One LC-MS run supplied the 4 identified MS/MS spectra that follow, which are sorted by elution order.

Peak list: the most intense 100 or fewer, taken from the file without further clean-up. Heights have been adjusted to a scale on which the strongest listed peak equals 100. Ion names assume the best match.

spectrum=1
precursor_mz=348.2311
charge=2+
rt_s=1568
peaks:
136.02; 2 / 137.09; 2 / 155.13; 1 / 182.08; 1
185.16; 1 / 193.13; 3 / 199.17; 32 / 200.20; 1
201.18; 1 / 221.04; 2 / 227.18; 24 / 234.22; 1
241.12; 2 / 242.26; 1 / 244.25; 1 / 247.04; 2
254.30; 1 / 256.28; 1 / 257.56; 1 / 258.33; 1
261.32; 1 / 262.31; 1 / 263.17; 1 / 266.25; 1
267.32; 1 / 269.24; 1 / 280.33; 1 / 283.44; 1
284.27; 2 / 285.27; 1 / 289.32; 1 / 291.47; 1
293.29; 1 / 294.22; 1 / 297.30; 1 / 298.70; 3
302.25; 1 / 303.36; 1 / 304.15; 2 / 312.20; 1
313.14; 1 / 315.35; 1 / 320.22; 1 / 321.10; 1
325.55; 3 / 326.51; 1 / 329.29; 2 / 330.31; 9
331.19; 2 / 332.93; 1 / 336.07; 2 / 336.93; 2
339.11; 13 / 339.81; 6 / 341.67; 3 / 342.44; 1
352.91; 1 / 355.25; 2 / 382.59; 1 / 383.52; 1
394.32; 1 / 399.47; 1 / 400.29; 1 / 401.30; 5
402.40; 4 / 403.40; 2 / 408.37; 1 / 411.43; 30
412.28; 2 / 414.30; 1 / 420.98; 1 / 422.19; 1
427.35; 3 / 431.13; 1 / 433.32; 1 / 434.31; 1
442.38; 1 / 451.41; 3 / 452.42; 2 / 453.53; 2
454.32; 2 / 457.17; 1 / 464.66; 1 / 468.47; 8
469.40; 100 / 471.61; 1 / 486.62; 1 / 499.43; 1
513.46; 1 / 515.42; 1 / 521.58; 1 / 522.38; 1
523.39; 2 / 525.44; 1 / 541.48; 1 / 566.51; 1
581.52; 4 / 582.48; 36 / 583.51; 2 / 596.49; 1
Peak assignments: y3 355.25; y5 469.40; y6 582.48; b2 227.18; y5-H2O 451.41; a2 199.17; p-H2O²⁺ 339.11; y6+i 583.51
Likeliest peptide: IIGGVTK(+8) (prob. 0.99)
Neutral mass: 694.448 Da

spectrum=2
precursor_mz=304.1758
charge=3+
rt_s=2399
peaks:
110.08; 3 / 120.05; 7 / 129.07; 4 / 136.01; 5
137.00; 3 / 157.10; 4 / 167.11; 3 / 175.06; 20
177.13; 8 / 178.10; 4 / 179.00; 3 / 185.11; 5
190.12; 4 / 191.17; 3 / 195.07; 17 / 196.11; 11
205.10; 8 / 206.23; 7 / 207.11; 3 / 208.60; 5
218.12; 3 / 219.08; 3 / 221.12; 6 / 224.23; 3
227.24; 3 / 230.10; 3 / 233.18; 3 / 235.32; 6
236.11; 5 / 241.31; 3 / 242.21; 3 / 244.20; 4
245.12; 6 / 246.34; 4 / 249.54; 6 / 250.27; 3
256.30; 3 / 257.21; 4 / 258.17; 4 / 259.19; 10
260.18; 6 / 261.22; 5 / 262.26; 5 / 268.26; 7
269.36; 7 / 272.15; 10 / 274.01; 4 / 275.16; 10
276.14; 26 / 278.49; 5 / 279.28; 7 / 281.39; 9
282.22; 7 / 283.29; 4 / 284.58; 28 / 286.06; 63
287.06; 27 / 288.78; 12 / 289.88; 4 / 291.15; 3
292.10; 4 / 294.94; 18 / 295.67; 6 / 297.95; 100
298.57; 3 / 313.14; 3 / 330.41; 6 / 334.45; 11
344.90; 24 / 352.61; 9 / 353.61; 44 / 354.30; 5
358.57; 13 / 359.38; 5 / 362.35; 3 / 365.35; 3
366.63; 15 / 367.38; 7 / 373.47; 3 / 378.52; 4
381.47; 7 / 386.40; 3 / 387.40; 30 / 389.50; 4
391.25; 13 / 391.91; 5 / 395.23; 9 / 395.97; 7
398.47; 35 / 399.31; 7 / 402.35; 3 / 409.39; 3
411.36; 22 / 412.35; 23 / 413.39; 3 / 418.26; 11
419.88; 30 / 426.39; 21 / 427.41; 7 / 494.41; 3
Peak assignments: y1 185.11; y3 411.36; y6²⁺ 353.61; b2 205.10; a2 177.13; H immonium 110.08; F immonium 120.05
Likeliest peptide: GFTGHIIR(+10) (prob. 0.95)
Protein match: FeS assembly protein SufD (sufD, A0A0H3KFA1)
Taxon: Staphylococcus aureus
Neutral mass: 909.506 Da

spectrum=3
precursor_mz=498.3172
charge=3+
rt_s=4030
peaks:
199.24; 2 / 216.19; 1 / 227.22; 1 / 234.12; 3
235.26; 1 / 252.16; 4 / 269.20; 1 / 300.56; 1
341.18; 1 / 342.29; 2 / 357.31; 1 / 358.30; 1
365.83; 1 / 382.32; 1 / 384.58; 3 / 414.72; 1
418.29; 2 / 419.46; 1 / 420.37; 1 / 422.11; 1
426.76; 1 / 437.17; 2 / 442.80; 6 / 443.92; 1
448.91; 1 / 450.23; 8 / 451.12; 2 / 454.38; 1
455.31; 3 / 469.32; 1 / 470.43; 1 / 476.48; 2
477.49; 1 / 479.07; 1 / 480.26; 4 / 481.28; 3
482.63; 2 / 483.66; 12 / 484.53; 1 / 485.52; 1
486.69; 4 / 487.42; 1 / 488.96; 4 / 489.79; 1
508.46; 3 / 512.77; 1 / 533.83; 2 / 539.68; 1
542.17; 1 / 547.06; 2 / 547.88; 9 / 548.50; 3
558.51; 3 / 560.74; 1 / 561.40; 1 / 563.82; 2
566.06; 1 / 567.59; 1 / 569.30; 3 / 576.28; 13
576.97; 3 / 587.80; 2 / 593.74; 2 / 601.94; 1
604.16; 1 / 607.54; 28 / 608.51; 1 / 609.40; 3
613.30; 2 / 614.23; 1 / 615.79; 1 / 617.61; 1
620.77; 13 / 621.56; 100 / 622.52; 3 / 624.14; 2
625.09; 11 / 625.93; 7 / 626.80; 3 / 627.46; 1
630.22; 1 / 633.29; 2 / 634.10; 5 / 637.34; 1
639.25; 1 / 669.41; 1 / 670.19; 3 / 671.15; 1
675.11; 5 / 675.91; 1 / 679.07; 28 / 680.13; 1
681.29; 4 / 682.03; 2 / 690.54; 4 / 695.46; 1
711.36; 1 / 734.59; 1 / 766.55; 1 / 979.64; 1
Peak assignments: y2 252.16; y5 609.40; y9²⁺ 576.28; y10²⁺ 634.10; y11²⁺ 690.54; b3 342.29; b4 508.46; b7²⁺ 442.80; b9²⁺ 547.88; b10²⁺ 621.56; b11²⁺ 670.19; y2-H2O 234.12; y10-H2O²⁺ 625.09
Likeliest peptide: LIDR(+10)PIR(+10)PLFPK(+8) (prob. 0.99)
Protein match: Polyribonucleotide nucleotidyltransferase (pnp, A6QGH3)
Taxon: Staphylococcus aureus
Neutral mass: 1491.930 Da

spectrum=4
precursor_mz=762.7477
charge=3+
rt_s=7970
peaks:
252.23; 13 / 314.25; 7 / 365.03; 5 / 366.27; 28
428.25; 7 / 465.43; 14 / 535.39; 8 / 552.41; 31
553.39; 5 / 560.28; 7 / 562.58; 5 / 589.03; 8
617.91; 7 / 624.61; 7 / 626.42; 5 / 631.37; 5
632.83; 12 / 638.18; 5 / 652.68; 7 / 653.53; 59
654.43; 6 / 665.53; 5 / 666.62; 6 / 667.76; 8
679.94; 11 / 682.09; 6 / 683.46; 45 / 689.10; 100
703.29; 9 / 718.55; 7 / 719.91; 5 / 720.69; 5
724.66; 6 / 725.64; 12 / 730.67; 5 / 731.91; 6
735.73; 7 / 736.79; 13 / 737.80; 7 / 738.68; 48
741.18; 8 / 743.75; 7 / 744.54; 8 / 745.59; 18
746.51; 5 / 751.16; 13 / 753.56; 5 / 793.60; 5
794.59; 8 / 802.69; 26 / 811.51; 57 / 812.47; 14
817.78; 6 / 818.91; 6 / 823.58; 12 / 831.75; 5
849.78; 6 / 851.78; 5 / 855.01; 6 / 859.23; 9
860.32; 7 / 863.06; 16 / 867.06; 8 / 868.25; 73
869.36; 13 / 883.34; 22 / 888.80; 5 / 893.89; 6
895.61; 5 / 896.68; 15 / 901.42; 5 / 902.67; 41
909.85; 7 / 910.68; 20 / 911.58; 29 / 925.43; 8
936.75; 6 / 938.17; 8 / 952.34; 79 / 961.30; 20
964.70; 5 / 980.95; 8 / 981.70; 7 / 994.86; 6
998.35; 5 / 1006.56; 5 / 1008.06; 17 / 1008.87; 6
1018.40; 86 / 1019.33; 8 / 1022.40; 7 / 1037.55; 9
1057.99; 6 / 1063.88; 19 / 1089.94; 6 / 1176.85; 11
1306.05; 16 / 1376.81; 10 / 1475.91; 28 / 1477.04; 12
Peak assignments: y2 252.23; y3 366.27; y4 465.43; y5 552.41; y7 811.51; y8 910.68; y18²⁺ 980.95; y19²⁺ 1037.55; b7 626.42; b12 1176.85; b12²⁺ 589.03; b13²⁺ 653.53; b14 1376.81; b14²⁺ 689.10; b15 1475.91; b15²⁺ 738.68; b17²⁺ 868.25; b18²⁺ 911.58; b19²⁺ 961.30; b20²⁺ 1018.40; b14-H2O²⁺ 679.94; b17-H2O²⁺ 859.23; b18-H2O²⁺ 902.67; b19-H2O²⁺ 952.34; y5-NH3 or y14³⁺ 535.39; y6 or b8 683.46; y14²⁺ or b16²⁺ 802.69; y5+i 553.39; y7+i 812.47; b15+i 1477.04
Likeliest peptide: AAAIDLAGR(+10)DVLEAVQMSVNPK(+8) (prob. 0.99)
Protein match: Flotillin-like protein FloA (floA, A6QHB6)
Taxon: Staphylococcus aureus
Neutral mass: 2285.221 Da

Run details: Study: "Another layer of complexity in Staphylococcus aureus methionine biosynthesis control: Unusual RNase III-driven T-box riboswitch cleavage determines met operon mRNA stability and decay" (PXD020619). The sample originates from Staphylococcus aureus subsp. aureus str. Newman. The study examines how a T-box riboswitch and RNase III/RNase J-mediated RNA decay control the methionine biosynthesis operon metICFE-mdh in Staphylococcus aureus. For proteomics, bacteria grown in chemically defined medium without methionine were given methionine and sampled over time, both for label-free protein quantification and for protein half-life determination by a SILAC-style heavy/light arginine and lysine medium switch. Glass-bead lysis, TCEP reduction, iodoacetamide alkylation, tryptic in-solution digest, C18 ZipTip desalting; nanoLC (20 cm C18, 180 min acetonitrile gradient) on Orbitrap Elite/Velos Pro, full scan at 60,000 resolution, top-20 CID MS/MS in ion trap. Peptides were produced with trypsin as the protease. Acquired with CID fragmentation. Expect fragment mass errors of up to 0.5 m/z.